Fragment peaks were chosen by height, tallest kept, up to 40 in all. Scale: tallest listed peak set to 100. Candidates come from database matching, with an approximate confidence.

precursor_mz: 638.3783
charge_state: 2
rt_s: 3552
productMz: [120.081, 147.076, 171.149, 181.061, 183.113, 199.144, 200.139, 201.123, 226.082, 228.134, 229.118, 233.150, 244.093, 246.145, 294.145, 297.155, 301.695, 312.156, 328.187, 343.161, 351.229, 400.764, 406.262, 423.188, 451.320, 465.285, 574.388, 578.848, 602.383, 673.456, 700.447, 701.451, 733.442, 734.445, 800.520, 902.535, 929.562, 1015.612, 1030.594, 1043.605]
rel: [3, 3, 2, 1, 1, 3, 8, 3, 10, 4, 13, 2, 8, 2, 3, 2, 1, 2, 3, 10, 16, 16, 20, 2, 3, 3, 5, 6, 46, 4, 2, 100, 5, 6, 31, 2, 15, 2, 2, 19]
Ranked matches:
  (tmtpro)-TPVVVENIT, 99%
Calculated monoisotopic mass: 1274.7407 Da
Explained intensity: 79%
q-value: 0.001
Taxon: Mus musculus
Order not shown by the fragments: P2-V3, I8-T9
Explained peaks: 171.15 is int. VV-CO; 199.14 is int. VV; 200.14 is int. NI-CO; 201.12 is int. VE-CO; 226.08 is int. EN-H2O; 228.13 is int. NI; 229.12 is int. VE; 233.15 is y2; 244.09 is int. EN; 328.19 is int. VVE; 343.16 is int. VEN; 406.26 is b1; 574.39 is a3; 602.38 is b3; 673.46 is a4; 701.45 is b4; 800.52 is b5; 929.56 is b6; 1015.61 is a7; 1043.61 is b7

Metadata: The biological material was derived from Mus musculus. Sample conditions: extract: streptavidin-enriched biotinylated proteins; fraction: fraction 4. Protease for the digest: trypsin. Ion dissociation was performed by HCD.